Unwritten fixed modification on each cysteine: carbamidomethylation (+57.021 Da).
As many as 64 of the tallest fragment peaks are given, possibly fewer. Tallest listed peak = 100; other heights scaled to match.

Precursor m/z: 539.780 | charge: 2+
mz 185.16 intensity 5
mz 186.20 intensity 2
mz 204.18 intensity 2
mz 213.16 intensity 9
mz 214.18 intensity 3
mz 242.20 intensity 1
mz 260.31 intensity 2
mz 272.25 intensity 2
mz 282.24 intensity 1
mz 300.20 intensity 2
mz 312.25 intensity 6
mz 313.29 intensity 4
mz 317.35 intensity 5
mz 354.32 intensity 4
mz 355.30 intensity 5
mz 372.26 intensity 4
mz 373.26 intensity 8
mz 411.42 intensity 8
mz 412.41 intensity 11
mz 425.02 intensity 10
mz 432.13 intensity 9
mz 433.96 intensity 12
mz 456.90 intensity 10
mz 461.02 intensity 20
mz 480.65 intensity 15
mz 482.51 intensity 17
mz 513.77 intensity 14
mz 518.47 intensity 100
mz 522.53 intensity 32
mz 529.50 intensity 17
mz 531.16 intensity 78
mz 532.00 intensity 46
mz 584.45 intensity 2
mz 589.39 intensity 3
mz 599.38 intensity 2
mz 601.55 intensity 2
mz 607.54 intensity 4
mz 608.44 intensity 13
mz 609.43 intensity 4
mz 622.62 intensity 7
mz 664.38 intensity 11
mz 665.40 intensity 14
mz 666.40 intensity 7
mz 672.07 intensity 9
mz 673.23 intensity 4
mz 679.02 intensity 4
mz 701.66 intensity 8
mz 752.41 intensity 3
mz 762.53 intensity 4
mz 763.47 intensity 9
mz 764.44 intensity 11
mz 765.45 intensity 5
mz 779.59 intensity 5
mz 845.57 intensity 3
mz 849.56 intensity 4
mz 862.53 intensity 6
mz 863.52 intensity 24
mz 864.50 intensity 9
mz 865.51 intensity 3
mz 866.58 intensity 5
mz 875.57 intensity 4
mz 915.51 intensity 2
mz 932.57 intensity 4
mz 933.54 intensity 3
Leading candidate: DPSK(carb)QYGLK (very likely, 90%)
Modified residues: carbamylation on K4
Explained intensity: 28%
Bond coverage: 8 of 8
Neutral mass: 1077.545 Da
Order taken from the database: none
Matched peaks:
  185.16 a2
  213.16 b2
  242.20 y2-H2O
  260.31 y2
  272.25 a3
  282.24 b3-H2O
  317.35 y3
  425.02 y7-H2O++
  433.96 y7++
  482.51 y8++
  531.16 parent-H2O++
  599.38 b5
  608.44 y5
  609.43 y5 M+1
  779.59 y6
  849.56 y7-NH3
  866.58 y7
  915.51 b8-NH3
  932.57 b8
  933.54 b8 M+1

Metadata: Species listed for the study: Homo sapiens and Mus musculus. Sample conditions: method: CID, ion trap MS/MS peak list (MaxQuant). The protease here was trypsin. Expect fragment mass errors of up to 0.5 m/z.